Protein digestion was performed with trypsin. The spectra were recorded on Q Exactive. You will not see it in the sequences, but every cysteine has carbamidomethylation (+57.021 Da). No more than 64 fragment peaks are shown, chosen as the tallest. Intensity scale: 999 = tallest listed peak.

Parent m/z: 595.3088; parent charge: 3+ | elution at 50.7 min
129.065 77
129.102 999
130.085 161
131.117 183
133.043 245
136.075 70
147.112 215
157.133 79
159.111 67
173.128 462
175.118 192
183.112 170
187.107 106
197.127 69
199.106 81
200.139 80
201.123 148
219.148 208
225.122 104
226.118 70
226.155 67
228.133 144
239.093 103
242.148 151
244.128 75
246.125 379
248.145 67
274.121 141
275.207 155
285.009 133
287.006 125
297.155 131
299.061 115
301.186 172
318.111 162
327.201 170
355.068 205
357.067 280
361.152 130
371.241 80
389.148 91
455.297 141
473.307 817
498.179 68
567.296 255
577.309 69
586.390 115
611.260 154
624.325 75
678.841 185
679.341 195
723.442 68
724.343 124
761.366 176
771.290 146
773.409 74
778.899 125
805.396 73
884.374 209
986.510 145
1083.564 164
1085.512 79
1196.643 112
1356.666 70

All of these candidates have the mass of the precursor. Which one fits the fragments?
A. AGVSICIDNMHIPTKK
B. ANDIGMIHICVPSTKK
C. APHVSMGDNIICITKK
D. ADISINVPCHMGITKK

Option A.

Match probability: 99%
Marked peaks: b2 129.065, y1-H2O 129.102, y1-NH3 130.085, immonium C(cam) 133.043, y1 147.112, a3 200.139, internal-GVS-H2O 226.118, b3 228.133, internal-GVS 244.128, y2 275.207, b4-H2O 297.155, internal-PTK 327.201, internal-SIC 361.152, internal-CID 389.148, y4-H2O 455.297, y4 473.307, y5 586.390, y11^2+ 678.841, y11^2+ 13C 679.341, y6 723.442, y13^2+ 778.899, y9 1083.564, y10 1196.643, y11 1356.666